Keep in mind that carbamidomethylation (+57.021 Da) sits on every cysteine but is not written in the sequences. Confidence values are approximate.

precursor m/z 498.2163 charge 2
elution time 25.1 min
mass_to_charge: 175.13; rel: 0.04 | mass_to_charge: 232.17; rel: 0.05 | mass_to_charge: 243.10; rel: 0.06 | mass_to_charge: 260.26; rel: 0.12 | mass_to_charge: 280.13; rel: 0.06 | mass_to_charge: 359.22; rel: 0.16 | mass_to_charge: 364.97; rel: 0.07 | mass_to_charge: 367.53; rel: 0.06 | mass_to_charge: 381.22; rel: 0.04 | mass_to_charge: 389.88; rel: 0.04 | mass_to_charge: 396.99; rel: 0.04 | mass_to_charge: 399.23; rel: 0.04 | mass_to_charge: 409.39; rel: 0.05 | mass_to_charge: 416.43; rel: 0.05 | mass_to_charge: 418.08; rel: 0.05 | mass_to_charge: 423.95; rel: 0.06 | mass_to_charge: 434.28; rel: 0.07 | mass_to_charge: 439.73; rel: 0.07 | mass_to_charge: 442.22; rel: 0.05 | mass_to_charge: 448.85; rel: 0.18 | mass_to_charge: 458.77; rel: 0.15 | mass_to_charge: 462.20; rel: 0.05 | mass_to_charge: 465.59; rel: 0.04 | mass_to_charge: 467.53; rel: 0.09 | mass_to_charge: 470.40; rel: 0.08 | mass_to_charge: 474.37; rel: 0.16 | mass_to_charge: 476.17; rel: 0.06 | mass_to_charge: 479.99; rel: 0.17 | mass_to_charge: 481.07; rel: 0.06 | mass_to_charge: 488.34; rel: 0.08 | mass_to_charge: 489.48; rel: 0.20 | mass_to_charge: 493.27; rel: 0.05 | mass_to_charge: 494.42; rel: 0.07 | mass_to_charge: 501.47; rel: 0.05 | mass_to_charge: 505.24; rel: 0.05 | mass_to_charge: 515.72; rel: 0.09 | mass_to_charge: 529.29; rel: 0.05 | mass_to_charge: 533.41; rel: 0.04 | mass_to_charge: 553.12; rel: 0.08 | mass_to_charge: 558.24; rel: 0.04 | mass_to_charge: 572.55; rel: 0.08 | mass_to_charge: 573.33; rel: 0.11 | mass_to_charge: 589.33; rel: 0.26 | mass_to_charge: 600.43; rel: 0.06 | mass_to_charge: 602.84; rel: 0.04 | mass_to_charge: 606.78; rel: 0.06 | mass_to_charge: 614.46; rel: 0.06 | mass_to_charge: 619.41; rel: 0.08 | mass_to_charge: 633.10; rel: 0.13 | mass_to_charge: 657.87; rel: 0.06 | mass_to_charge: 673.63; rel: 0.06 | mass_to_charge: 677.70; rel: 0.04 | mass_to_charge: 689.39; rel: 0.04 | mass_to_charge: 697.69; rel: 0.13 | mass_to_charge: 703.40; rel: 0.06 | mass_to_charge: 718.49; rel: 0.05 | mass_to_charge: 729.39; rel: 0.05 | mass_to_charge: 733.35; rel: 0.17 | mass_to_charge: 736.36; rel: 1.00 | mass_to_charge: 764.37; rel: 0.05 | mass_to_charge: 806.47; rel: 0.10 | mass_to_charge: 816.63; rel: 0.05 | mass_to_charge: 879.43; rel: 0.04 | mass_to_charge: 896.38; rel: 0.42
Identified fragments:
ion	m/z
y(1)	175.13
y(3)	359.22
y(4)	474.37
y(5)	589.33
y(6)	736.36
y(7)	896.38
y(7)^2+	448.85
b(2)	260.26
y(7)-NH3	879.43
a(2)	232.17
parent-H2O^2+	489.48
Candidate: VCFDDSPR
Estimated confidence: firm
Chemical formula: C41H62N12O15S | Intensity explained: 42% | Bond coverage: 6 of 7 | Neutral mass: 994.418 Da

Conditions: Conditions of this sample: run type: fraction series; organism: Candidatus Nanohaloarchaeum antarcticus with Halorubrum lacusprofundi (enrichment co-culture); material: cells (whole cell protein extract); extract: SDS-PAGE gel slice, in-gel trypsin digest; fraction: gel slice 175-315 kDa. Proteolytic enzyme: trypsin. What were the spectra measured on? Orbitrap Fusion Lumos. Fragment masses are of low resolution, good to about 0.5 m/z.